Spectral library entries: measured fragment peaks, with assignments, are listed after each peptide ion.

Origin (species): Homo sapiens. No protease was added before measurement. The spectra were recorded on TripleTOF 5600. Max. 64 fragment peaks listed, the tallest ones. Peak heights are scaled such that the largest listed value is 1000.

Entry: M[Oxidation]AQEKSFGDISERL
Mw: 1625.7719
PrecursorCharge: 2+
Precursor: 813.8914
peaks:
- [101.073, 29]
- [129.102, 28]
- [219.079, 26, "b2"]
- [240.137, 41]
- [258.113, 35]
- [271.180, 24]
- [283.139, 58, "b3-CH4SO"]
- [283.147, 35]
- [288.202, 51, "y2"]
- [347.136, 52, "b3"]
- [347.147, 45]
- [412.193, 31]
- [476.184, 34, "b4"]
- [504.273, 86, "y4"]
- [504.284, 63]
- [504.302, 23]
- [617.366, 182, "y5"]
- [627.298, 24]
- [696.344, 33, "y12-NH3^2"]
- [732.381, 29, "y6"]
- [789.388, 30]
- [789.406, 87, "y7"]
- [789.421, 70]
- [789.441, 27]
- [910.404, 26]
- [910.418, 50]
- [910.441, 39]
- [936.459, 53]
- [936.472, 131, "y8"]
- [936.487, 69]
- [936.495, 29]
- [936.505, 60]
- [936.519, 24]
- [1005.495, 23, "y9-H2O"]
- [1010.422, 33, "b9"]
- [1023.487, 162]
- [1023.503, 309, "y9"]
- [1023.521, 226]
- [1023.572, 29]
- [1038.516, 32]
- [1151.578, 59]
- [1151.593, 54]
- [1151.607, 113, "y10"]
- [1151.624, 104]
- [1151.643, 35]
- [1262.637, 31, "y11-H2O"]
- [1280.618, 68]
- [1280.640, 132, "y11"]
- [1280.665, 81]
- [1280.684, 24]
- [1390.700, 39, "y12-H2O"]
- [1408.698, 37, "y12"]
- [1408.728, 25]
- [1449.672, 28]
- [1513.724, 24]
- [1545.732, 31]
- [1562.763, 119]
- [1562.785, 176]
- [1562.807, 74]
- [1562.822, 50]
- [1562.841, 61]
- [1608.733, 43]
- [1608.767, 68]
- [1626.786, 1000]
Posterior probability: 0.99

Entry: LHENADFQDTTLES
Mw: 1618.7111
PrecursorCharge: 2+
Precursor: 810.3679
peaks:
- [120.080, 368, "Imm-F"]
- [138.058, 181]
- [217.081, 869, "y2-H2O"]
- [219.135, 191]
- [243.128, 181]
- [244.095, 243]
- [251.139, 212]
- [251.147, 540]
- [251.153, 282, "b2"]
- [251.157, 265]
- [282.105, 201]
- [380.181, 288]
- [380.192, 352, "b3"]
- [380.198, 316]
- [485.263, 310]
- [494.242, 235, "b4"]
- [565.262, 180]
- [565.271, 220, "b5"]
- [565.282, 180]
- [567.208, 181]
- [577.234, 190]
- [627.779, 327, "b11-H2O^2"]
- [680.273, 250]
- [680.293, 730]
- [680.305, 1000, "b6"]
- [680.317, 456]
- [680.328, 186]
- [827.346, 329]
- [827.363, 680, "b7"]
- [827.383, 437]
- [827.403, 196]
- [955.399, 204]
- [955.414, 251]
- [955.424, 593, "b8"]
- [955.436, 433]
- [955.462, 182]
- [1070.440, 568]
- [1070.461, 310, "b9"]
- [1070.473, 238]
- [1153.483, 218, "b10-H2O"]
- [1171.498, 195, "b10"]
- [1210.511, 321]
- [1236.501, 499]
- [1236.527, 932]
- [1236.540, 223]
- [1236.567, 223]
- [1254.501, 473]
- [1254.514, 276]
- [1254.533, 803, "b11-H2O"]
- [1254.548, 402]
- [1254.560, 352]
- [1254.576, 421]
- [1272.518, 327]
- [1272.545, 376, "b11"]
- [1272.588, 253]
- [1367.634, 387, "b12-H2O"]
- [1367.643, 206]
- [1385.617, 335]
- [1385.633, 182, "b12"]
- [1385.644, 182]
- [1619.682, 361]
- [1619.807, 221]
- [1753.867, 198]
- [1753.874, 317]
Posterior probability: 0.99

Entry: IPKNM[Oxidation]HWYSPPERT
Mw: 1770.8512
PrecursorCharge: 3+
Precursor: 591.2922
peaks:
- [110.072, 26, "Imm-H"]
- [129.102, 38]
- [159.091, 44, "Imm-W"]
- [187.141, 35]
- [226.154, 27]
- [335.144, 38]
- [405.681, 22]
- [462.225, 30, "b7^2"]
- [480.247, 18]
- [502.260, 92, "y4"]
- [527.230, 21]
- [529.760, 19]
- [532.256, 19]
- [543.770, 26, "b8^2"]
- [553.598, 87, "y13^3"]
- [582.282, 57, "y5-NH3"]
- [582.295, 23]
- [585.283, 52, "parent-H2O^3"]
- [587.270, 25, "b9^2"]
- [596.282, 37]
- [599.310, 260, "y5"]
- [624.276, 28]
- [624.292, 34, "int(PKNM[Oxidation]H)"]
- [673.372, 19, "b6-CH4SO"]
- [686.337, 191]
- [686.352, 146, "y6"]
- [686.371, 57]
- [737.371, 35, "b6"]
- [746.366, 27]
- [748.355, 61]
- [781.369, 33, "y12^2"]
- [810.370, 41, "int(PKNM[Oxidation]HW)"]
- [849.386, 105]
- [849.398, 122]
- [849.409, 80, "y7"]
- [849.424, 137]
- [909.421, 23]
- [934.432, 19]
- [973.413, 64]
- [973.478, 23]
- [995.527, 94]
- [1035.454, 24]
- [1035.482, 56, "y8"]
- [1035.501, 80]
- [1041.472, 29]
- [1060.434, 32]
- [1060.455, 37]
- [1086.496, 44]
- [1172.523, 33]
- [1172.560, 27, "y9"]
- [1319.640, 25]
- [1433.624, 39, "y11"]
- [1473.760, 26]
- [1493.736, 26]
- [1557.720, 55]
- [1561.766, 30]
- [1594.776, 39, "y13-CH4SO"]
- [1594.822, 26]
- [1658.747, 156]
- [1658.774, 131, "y13"]
- [1707.827, 37]
- [1753.932, 27]
- [1770.987, 37]
- [1771.852, 1000, "parent"]
Posterior probability: 0.99

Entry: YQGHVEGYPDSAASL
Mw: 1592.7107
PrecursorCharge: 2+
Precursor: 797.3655
peaks:
- [110.070, 85, "Imm-H"]
- [132.101, 92, "y1"]
- [136.076, 224, "Imm-Y"]
- [159.076, 78]
- [173.127, 88]
- [195.083, 86]
- [213.083, 324]
- [219.131, 335, "y2"]
- [272.162, 91, "y3-H2O"]
- [282.099, 194]
- [282.107, 348, "int(PDS-H2O)"]
- [292.123, 82]
- [294.157, 91, "int(GHV)"]
- [300.117, 322, "int(PDS)"]
- [317.148, 91, "int(SAAS)"]
- [325.149, 80]
- [353.147, 163]
- [442.185, 85]
- [455.215, 76]
- [458.207, 85]
- [458.216, 137, "a4"]
- [486.199, 98]
- [486.210, 165, "b4"]
- [511.212, 102]
- [557.274, 107]
- [557.285, 118, "a5"]
- [585.269, 208]
- [585.279, 194, "b5"]
- [585.297, 95]
- [608.256, 75, "b11-H2O^2"]
- [615.282, 98]
- [652.783, 128, "b12^2"]
- [660.298, 120]
- [660.308, 168]
- [660.319, 258, "y7"]
- [660.333, 105]
- [714.308, 181]
- [714.320, 142, "b6"]
- [771.336, 241, "b7"]
- [771.354, 224]
- [835.322, 106]
- [906.384, 125]
- [906.402, 245]
- [906.416, 315]
- [916.387, 95, "b8-H2O"]
- [934.347, 96]
- [934.397, 1000, "b8"]
- [934.441, 203]
- [934.455, 106]
- [934.471, 83]
- [1146.477, 108]
- [1146.491, 88, "b10"]
- [1146.512, 94]
- [1215.498, 117, "b11-H2O"]
- [1233.498, 75, "b11"]
- [1285.555, 230]
- [1285.578, 127]
- [1304.529, 91]
- [1304.554, 141, "b12"]
- [1375.584, 438, "b13"]
- [1375.602, 194]
- [1375.620, 100]
- [1444.629, 87, "b14-H2O"]
- [1575.686, 120]
Posterior probability: 0.99

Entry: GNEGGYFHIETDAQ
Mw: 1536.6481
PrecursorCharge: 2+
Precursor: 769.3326
peaks:
- [110.074, 480, "Imm-H"]
- [127.051, 401]
- [130.048, 294, "y1-NH3"]
- [130.052, 539]
- [130.057, 249]
- [147.077, 1000, "y1"]
- [147.082, 629]
- [155.050, 271]
- [172.072, 323, "b2"]
- [201.085, 242, "y2-NH3"]
- [218.111, 699, "y2"]
- [218.117, 391]
- [218.122, 306]
- [251.157, 254]
- [284.087, 263, "b3-NH3"]
- [285.132, 442]
- [285.137, 308]
- [398.219, 280, "int(FHI)"]
- [433.144, 237]
- [578.260, 261]
- [596.257, 253]
- [814.369, 247]
- [862.360, 279, "b8"]
- [975.424, 388]
- [975.433, 247, "b9"]
- [1067.482, 433]
- [1087.461, 235, "b10-NH3"]
- [1104.453, 294]
- [1104.458, 256]
- [1104.472, 243, "b10"]
- [1104.482, 288]
- [1123.463, 244]
- [1205.515, 250, "b11"]
- [1219.541, 247, "y11-H2O"]
- [1220.551, 319, "y11-H2O isotope"]
- [1237.551, 424, "y11"]
- [1237.566, 253]
- [1237.576, 253]
- [1303.582, 254]
- [1320.518, 259]
- [1320.524, 385]
- [1320.529, 259]
- [1320.534, 323]
- [1320.539, 519]
- [1320.549, 385, "b12"]
- [1345.544, 261]
- [1373.572, 491, "b13-H2O"]
- [1391.555, 394]
- [1391.560, 329]
- [1391.566, 723]
- [1391.571, 329]
- [1391.576, 523]
- [1391.581, 394]
- [1391.587, 329, "b13"]
- [1391.592, 265]
- [1391.597, 523]
- [1391.602, 329]
- [1391.639, 394]
- [1537.624, 276]
- [1537.648, 326, "parent"]
- [1537.686, 276]
- [1537.726, 411]
- [1537.828, 276]
- [1537.890, 276]
Posterior probability: 0.99